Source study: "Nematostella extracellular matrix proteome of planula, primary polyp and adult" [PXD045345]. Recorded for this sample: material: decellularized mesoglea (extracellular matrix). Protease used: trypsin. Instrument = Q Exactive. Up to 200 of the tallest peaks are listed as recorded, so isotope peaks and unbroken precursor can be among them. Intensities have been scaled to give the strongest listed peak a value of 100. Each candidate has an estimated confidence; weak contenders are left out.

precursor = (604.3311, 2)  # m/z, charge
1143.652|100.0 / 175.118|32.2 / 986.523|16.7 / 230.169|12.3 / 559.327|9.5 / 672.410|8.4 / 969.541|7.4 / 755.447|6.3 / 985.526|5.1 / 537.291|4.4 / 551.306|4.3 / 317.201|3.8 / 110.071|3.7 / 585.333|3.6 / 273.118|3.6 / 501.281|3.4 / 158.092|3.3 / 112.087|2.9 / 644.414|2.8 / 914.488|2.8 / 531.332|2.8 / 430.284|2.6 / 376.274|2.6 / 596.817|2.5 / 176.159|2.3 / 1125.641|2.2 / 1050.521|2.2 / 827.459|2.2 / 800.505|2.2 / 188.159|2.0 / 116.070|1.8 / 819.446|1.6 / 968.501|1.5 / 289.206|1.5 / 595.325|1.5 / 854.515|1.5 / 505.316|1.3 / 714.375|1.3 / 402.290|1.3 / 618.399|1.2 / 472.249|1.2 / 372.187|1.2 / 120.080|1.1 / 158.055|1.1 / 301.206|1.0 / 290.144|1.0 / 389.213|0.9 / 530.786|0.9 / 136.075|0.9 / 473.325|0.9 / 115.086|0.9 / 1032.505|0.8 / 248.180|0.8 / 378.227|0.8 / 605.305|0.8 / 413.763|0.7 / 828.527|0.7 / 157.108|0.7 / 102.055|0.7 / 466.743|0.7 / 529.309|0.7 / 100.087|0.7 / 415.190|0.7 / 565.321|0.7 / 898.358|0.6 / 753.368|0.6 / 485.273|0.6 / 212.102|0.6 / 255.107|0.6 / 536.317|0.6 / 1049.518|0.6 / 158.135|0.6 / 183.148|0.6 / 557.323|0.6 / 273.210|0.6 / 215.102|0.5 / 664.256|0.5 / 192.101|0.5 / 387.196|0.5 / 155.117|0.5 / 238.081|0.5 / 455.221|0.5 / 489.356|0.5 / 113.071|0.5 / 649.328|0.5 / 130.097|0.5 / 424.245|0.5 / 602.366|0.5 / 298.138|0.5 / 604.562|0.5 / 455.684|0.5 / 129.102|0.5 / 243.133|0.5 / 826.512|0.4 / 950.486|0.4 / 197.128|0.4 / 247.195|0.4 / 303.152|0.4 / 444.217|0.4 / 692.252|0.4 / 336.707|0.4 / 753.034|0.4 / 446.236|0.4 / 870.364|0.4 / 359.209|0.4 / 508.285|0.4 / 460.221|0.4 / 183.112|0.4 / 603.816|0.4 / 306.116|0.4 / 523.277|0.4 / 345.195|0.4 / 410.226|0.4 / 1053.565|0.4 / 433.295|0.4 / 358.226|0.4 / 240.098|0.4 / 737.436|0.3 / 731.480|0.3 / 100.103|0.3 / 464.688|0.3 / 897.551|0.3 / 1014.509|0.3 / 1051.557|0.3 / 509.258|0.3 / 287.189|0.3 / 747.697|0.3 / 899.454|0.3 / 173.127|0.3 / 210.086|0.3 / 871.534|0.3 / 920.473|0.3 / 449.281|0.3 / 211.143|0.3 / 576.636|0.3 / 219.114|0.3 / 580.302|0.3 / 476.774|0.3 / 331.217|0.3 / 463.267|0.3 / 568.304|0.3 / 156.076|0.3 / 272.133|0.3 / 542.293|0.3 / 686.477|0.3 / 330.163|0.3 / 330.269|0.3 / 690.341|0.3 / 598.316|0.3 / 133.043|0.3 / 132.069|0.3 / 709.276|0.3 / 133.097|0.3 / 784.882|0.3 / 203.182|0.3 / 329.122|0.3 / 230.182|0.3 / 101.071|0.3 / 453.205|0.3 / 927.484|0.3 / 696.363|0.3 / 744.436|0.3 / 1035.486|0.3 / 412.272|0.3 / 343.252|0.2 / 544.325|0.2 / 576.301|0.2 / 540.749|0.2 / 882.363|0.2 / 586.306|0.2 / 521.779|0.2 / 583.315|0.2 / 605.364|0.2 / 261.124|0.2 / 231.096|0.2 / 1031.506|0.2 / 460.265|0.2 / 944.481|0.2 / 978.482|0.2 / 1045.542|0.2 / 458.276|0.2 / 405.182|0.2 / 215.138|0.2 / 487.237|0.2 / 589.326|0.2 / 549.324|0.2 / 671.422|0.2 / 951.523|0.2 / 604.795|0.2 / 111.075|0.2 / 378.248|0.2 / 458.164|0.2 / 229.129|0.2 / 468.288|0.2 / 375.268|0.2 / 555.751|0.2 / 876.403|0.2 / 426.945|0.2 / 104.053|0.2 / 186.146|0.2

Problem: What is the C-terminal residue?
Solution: Residue: arginine (R).

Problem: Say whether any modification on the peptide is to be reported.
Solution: Yes. Modification(s): a TMT 6/10/11-plex tag on the N-terminus and oxidation on M5.

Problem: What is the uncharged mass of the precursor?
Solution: Computed: 1206.648 Da. Method: (m/z − 1.00728) × 2.

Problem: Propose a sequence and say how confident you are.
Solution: (+229.16)-SLELM(+15.99)VDR [99%]

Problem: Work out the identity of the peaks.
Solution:
  175.118 y1
  290.144 y2
  389.213 y3
  649.328 y5
  446.236 y7²⁺
  317.201 b1
  430.284 b2
  559.327 b3
  672.410 b4
  819.446 b5
  157.108 y1-H2O
  158.092 y1-NH3
  272.133 y2-H2O
  273.118 y2-NH3
  372.187 y3-NH3
  472.249 y4-CH4SO
  585.333 y5-CH4SO
  714.375 y6-CH4SO
  827.459 y7-CH4SO
  412.272 b2-H2O
  755.447 b5-CH4SO
  854.515 b6-CH4SO
  969.541 b7-CH4SO
  289.206 a1
  402.290 a2
  531.332 a3
  644.414 a4
  595.325 parent-H2O²⁺
  102.055 imm E
  104.053 imm M
  112.087 imm R-NH3
  230.169 tag ion

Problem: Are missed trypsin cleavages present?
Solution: Missed sites: 0.

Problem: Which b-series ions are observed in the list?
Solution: b1, b2, b3, b4 and b5.